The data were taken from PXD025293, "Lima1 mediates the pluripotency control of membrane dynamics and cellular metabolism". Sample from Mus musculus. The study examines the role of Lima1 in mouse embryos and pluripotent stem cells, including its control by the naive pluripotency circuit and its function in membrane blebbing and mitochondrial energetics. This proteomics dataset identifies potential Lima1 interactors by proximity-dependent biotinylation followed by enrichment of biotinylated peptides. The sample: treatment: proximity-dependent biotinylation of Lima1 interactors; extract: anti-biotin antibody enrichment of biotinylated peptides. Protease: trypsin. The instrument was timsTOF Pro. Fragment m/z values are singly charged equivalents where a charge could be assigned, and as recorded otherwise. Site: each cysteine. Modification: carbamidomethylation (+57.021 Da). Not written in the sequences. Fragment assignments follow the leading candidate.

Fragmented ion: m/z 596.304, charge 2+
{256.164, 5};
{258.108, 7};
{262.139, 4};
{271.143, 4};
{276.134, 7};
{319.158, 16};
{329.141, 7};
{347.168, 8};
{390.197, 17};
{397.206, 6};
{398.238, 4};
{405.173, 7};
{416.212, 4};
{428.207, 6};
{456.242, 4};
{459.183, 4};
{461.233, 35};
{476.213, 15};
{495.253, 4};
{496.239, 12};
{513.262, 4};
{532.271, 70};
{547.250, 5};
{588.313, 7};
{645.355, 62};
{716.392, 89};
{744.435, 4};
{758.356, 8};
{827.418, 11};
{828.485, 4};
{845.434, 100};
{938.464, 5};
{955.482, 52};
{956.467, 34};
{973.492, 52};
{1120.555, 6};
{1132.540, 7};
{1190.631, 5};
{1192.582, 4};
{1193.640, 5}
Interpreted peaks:
ion	m/z
y2	262.139
y3	319.158
y4	390.197
y5	461.233
y6	532.271
y7	645.355
y8	716.392
y9	845.434
y10	973.492
y11	1120.555
b3	347.168
b4	476.213
b5	547.250
y9-H2O	827.418
y10-H2O	955.482
y10-NH3	956.467
b4-NH3	459.183
internal-ALA	256.164
internal-QE	258.108
internal-FQ	276.134
internal-FQE	405.173
Candidate peptides:
  AFQEALAAAGDK: secure
Chemical formula: C52H82N14O18
Theoretical neutral mass: 1190.5932 Da
Matched intensity: 86%
Backbone bonds with an ion: 10 of 11
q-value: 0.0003
Protein: Thioredoxin (Txn, P10639)
Taxon: Mus musculus
Neutral mass: 1190.593 Da
Order not fixed by the main ion series: D11-K12